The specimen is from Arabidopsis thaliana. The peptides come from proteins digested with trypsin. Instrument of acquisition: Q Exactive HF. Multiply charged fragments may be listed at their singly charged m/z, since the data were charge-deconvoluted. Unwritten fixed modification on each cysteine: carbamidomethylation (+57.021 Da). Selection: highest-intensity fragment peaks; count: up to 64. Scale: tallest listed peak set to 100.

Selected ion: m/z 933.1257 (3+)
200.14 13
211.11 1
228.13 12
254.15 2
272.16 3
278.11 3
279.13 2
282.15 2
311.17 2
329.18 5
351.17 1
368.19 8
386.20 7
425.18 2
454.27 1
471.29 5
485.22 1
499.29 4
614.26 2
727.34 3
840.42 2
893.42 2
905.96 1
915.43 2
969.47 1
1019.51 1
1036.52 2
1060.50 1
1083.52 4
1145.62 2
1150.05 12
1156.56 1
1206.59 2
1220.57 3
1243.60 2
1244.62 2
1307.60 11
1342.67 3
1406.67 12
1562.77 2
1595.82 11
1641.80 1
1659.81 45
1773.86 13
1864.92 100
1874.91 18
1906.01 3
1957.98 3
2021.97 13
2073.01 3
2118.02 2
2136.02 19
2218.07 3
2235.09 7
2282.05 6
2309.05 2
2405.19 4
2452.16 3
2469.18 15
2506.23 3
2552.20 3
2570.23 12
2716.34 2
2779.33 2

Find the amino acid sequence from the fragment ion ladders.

Precursor record: m/z 933.1257 | charge 3+ | neutral mass 2796.355 Da.

The y ladder begins at 19.018 (water plus a proton) and is read from the C-terminus:
y 485.22: +466.20 = a gap of unknown composition
y 614.26: +129.04 = E
y 727.34: +113.08 = L/I
y 840.42: +113.08 = L/I
y 969.47: +129.05 = E
y 1083.52: +114.05 = N
y 1220.57: +137.05 = H
y 1307.60: +87.03 = S
y 1406.67: +99.07 = V
y 1562.77: +156.10 = possibly R, or G + V
y 1659.81: +97.04 = P
y 1773.86: +114.05 = N
y 1874.91: +101.05 = T
y 2021.97: +147.06 = F
y 2136.02: +114.05 = N
y 2469.18: +333.16 = possibly F + W
y 2570.23: +101.05 = T
Beyond the last y ion, up to the whole peptide (MH+): 227.13 = possibly A + R, or L/I + N, or Q + V

b series, read from the N-terminus, starting from a proton (1.007):
b2 228.13: +227.12 = possibly A + R, or L/I + N, or Q + V
b3 329.18: +101.05 = T
b4 386.20: +57.02 = G
b5 499.29: +113.09 = L/I

Between the cleavages of b 499.29 and y 2136.02, by the precursor mass: 163.06 = Y

That gives [227.12]TGLYNFTNP[156.10]VSHNELLE[466.20]; these steps do not settle the rest. Any L could be I.

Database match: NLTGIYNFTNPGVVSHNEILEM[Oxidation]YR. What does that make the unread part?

- NL: calculated 227.127, observed 227.12
- GV: calculated 156.090, observed 156.10
- M[Oxidation]YR: calculated 466.200, observed 466.20
Whole peptide: calculated 2796.354 Da, measured 2796.355.

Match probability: 99%
Peak assignments: 485.22 is y3 | 614.26 is y4 | 727.34 is y5 | 840.42 is y6 | 969.47 is y7 | 1083.52 is y8 | 1220.57 is y9 | 1307.60 is y10 | 1406.67 is y11 | 1562.77 is y13 | 1659.81 is y14 | 1773.86 is y15 | 1874.91 is y16 | 2021.97 is y17 | 2136.02 is y18 | 1150.05 is y19(2+) | 1206.59 is y20(2+) | 2469.18 is y21 | 2570.23 is y22 | 228.13 is b2 | 329.18 is b3 | 386.20 is b4 | 499.29 is b5 | 1595.82 is y14-CH4SO | 1641.80 is y14-H2O | 1957.98 is y17-CH4SO | 2118.02 is y18-H2O | 2235.09 is y19-CH4SO | 2282.05 is y19-NH3 | 2405.19 is y21-CH4SO | 2452.16 is y21-NH3 | 2506.23 is y22-CH4SO | 211.11 is b2-NH3 | 311.17 is b3-H2O | 368.19 is b4-H2O | 200.14 is a2 | 471.29 is a5 | 254.15 is int. PGV | 272.16 is int. LTG | 278.11 is int. YN | 425.18 is int. YNF